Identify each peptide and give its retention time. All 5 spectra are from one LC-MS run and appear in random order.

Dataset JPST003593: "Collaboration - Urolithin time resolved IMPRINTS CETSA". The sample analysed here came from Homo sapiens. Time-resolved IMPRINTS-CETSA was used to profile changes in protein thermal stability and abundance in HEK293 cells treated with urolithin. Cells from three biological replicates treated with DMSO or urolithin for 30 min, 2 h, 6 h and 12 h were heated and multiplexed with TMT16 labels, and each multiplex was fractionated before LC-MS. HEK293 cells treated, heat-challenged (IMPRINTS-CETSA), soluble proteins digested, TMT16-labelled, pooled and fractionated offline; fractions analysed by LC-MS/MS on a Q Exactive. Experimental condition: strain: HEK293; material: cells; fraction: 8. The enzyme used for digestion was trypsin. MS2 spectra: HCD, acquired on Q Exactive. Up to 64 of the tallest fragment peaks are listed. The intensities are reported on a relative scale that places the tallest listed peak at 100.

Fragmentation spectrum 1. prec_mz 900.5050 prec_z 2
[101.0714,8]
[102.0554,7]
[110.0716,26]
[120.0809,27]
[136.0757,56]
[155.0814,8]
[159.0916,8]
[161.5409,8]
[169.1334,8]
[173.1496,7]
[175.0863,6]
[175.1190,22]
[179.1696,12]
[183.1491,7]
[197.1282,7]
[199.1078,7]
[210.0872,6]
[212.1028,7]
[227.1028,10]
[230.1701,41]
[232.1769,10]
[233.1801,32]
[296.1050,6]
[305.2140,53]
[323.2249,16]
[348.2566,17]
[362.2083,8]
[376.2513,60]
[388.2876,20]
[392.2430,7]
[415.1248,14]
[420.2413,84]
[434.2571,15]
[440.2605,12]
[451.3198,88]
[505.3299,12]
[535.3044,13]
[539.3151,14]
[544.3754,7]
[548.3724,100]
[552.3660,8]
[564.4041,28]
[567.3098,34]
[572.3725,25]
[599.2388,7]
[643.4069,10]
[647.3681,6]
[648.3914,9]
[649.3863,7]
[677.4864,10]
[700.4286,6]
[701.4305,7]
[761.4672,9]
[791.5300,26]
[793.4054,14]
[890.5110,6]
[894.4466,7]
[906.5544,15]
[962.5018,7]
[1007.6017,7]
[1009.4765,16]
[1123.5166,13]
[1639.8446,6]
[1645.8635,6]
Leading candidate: [+304.2071]-DFPETN[+0.9840]NILK[+304.2071]
Probability: 0.99
Assigned peaks: 102.0554 is imm. E, 120.0809 is imm. F, 305.2140 is cleaved tag, 392.2430 is a1, 420.2413 is b1, 451.3198 is y1, 539.3151 is a2, 564.4041 is y2, 567.3098 is b2, 677.4864 is y3, 791.5300 is y4, 793.4054 is b4, 894.4466 is b5, 906.5544 is y5, 1007.6017 is y6, 1009.4765 is b6, 1123.5166 is b7
Retention time: 54.8 min

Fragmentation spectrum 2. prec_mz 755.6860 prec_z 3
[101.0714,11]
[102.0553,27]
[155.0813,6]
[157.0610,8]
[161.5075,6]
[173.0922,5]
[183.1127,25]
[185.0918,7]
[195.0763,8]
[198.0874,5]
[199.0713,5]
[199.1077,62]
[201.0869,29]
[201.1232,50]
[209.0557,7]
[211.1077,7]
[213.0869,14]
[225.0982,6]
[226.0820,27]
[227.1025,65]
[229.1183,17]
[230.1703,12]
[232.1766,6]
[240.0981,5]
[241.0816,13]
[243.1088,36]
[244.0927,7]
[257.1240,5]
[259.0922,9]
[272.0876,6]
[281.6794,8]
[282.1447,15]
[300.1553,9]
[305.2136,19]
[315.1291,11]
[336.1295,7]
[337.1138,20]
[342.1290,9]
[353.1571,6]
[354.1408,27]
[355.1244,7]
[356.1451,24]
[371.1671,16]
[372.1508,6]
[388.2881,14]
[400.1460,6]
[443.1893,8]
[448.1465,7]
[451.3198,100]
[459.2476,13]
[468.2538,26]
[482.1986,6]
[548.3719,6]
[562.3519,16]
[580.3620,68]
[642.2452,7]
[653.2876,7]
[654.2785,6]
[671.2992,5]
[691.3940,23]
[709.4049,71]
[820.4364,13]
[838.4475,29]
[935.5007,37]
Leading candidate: EVAENQQNQSSDPEEEK[+304.2071]
Probability: 0.99
Assigned peaks: 101.0714 is imm. Q, 102.0553 is a1, 173.0922 is int AE-CO, 185.0918 is int DP-CO, 199.1077 is int PE-CO, 201.0869 is int AE, 201.1232 is a2, 211.1077 is b2-H2O, 213.0869 is int DP, 226.0820 is int EN-H2O, 227.1025 is int PE, 229.1183 is b2, 241.0816 is int EE-H2O, 243.1088 is int NQ, 244.0927 is int EN, 257.1240 is int QQ, 259.0922 is int EE, 281.6794 is y2-H2O^2, 282.1447 is b3-H2O, 300.1553 is b3, 305.2136 is cleaved tag, 315.1291 is int AEN, 342.1290 is int DPE, 354.1408 is int ENQ-H2O, 356.1451 is int PEE, 371.1671 is int NQQ, 372.1508 is int ENQ, 443.1893 is int AENQ, 451.3198 is y1, 459.2476 is y5-H2O^2, 468.2538 is y5^2, 562.3519 is y2-H2O, 580.3620 is y2, 653.2876 is b6-H2O, 654.2785 is b6-NH3, 671.2992 is b6, 691.3940 is y3-H2O, 709.4049 is y3, 820.4364 is y4-H2O, 838.4475 is y4, 935.5007 is y5
Retention time: 27.5 min

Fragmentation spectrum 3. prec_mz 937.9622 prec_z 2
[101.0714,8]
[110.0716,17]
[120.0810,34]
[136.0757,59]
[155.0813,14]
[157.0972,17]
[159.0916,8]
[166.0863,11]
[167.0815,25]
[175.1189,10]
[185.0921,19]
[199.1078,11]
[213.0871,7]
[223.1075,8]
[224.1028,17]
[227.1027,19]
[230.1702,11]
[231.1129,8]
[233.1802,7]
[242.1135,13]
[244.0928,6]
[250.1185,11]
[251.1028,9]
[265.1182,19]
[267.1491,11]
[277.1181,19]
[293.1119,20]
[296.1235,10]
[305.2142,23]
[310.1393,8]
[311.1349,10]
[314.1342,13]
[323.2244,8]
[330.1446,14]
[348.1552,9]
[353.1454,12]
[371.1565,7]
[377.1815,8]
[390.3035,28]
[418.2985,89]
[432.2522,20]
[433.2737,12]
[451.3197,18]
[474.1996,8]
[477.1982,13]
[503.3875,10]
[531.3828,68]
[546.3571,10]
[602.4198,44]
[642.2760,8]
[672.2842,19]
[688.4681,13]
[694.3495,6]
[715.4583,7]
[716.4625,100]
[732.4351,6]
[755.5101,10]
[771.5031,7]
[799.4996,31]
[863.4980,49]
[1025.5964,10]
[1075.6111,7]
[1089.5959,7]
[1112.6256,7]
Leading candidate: [+304.2071]-LIANM[+15.9949]PESGPSYEF
Probability: 0.99
Assigned peaks: 120.0810 is imm. F, 136.0757 is imm. Y, 155.0813 is int GP, 157.0972 is int PS-CO, 166.0863 is y1, 167.0815 is int PS-H2O, 185.0921 is int PS, 199.1078 is int PE-CO, 223.1075 is int SY-CO, 224.1028 is int SGP-H2O, 227.1027 is int PE, 242.1135 is int SGP, 251.1028 is int SY, 265.1182 is int YE-CO, 277.1181 is y2-H2O, 293.1119 is int YE, 296.1235 is int PES-H2O, 305.2142 is cleaved tag, 314.1342 is int PES, 330.1446 is int PSY-H2O, 348.1552 is int PSY, 371.1565 is int PESG, 390.3035 is a1, 418.2985 is b1, 477.1982 is int PSYE, 503.3875 is a2, 531.3828 is b2, 602.4198 is b3, 642.2760 is y5, 688.4681 is a4, 716.4625 is b4, 799.4996 is b5-CH4SO, 863.4980 is b5, 1025.5964 is b7-CH4SO, 1089.5959 is b7, 1112.6256 is b8-CH4SO
Retention time: 63.5 min

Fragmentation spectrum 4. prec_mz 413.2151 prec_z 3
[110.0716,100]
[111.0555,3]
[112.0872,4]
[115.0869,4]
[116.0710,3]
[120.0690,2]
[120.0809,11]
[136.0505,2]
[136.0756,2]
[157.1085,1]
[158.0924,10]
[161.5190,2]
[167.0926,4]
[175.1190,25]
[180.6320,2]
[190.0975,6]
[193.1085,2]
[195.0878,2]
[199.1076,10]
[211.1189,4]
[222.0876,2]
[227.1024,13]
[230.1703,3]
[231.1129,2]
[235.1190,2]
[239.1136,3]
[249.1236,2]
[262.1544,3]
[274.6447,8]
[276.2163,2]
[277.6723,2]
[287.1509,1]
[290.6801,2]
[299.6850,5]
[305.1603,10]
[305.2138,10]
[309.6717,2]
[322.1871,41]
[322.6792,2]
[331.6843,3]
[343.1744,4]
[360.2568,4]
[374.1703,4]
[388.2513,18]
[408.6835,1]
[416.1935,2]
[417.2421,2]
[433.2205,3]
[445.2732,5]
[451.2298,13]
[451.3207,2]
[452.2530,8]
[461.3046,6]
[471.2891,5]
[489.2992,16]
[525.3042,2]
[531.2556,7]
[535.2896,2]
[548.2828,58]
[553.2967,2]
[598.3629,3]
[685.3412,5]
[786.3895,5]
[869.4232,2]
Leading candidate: [+304.2071]-M[+15.9949]THPEFR
Probability: 0.99
Assigned peaks: 110.0716 is imm. H, 112.0872 is imm. R-NH3, 120.0809 is imm. F, 157.1085 is y1-H2O, 158.0924 is y1-NH3, 175.1190 is y1, 199.1076 is int PE-CO, 211.1189 is int TH-CO, 227.1024 is int PE, 235.1190 is int HP, 239.1136 is int TH, 274.6447 is y4^2, 305.1603 is y2-NH3, 305.2138 is cleaved tag, 322.1871 is y2, 343.1744 is y5^2, 374.1703 is int PEF, 433.2205 is y3-H2O, 451.2298 is y3, 452.2530 is b1, 489.2992 is b2-CH4SO, 525.3042 is a2, 531.2556 is y4-NH3, 535.2896 is b2-H2O, 548.2828 is y4, 553.2967 is b2, 685.3412 is y5, 786.3895 is y6
Retention time: 24.3 min

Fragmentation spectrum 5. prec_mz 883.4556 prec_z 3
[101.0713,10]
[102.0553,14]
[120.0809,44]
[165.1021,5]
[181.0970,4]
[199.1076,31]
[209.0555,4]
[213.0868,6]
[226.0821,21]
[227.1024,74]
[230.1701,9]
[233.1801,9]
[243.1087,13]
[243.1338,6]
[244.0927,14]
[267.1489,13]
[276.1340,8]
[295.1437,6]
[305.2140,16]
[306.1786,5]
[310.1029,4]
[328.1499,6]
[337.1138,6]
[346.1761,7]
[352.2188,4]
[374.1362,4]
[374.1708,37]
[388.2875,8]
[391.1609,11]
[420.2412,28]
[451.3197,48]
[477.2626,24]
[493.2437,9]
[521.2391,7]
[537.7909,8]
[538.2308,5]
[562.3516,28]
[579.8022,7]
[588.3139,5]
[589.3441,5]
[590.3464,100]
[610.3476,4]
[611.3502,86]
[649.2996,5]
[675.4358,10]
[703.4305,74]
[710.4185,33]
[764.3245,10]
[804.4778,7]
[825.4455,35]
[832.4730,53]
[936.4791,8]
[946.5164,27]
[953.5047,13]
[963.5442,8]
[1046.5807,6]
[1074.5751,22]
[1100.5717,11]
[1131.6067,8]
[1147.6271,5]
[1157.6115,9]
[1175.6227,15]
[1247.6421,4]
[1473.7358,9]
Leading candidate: [+304.2071]-DGLLENQTPEFFQDVC[+57.0215]K[+304.2071]
Probability: 0.99
Assigned peaks: 101.0713 is imm. Q, 102.0553 is imm. E, 120.0809 is imm. F, 181.0970 is int TP-H2O, 199.1076 is int TP, 226.0821 is int EN-H2O, 227.1024 is int PE, 243.1087 is int NQ, 243.1338 is int LE, 244.0927 is int EN, 267.1489 is int FF-CO, 276.1340 is int FQ, 295.1437 is int FF, 305.2140 is cleaved tag, 306.1786 is y2^2, 328.1499 is int TPE, 374.1708 is int PEF, 391.1609 is int FQD, 420.2412 is b1, 451.3197 is y1, 477.2626 is b2, 521.2391 is int PEFF, 538.2308 is int FFQD, 562.3516 is a3, 590.3464 is b3, 611.3502 is y2, 649.2996 is int PEFFQ, 675.4358 is a4, 703.4305 is b4, 710.4185 is y3, 764.3245 is int PEFFQD, 804.4778 is a5, 825.4455 is y4, 832.4730 is b5, 936.4791 is y5-NH3, 946.5164 is b6, 953.5047 is y5, 1046.5807 is a7, 1074.5751 is b7, 1100.5717 is y6, 1147.6271 is a8, 1157.6115 is b8-H2O, 1175.6227 is b8, 1247.6421 is y7, 1473.7358 is y9
Retention time: 63.4 min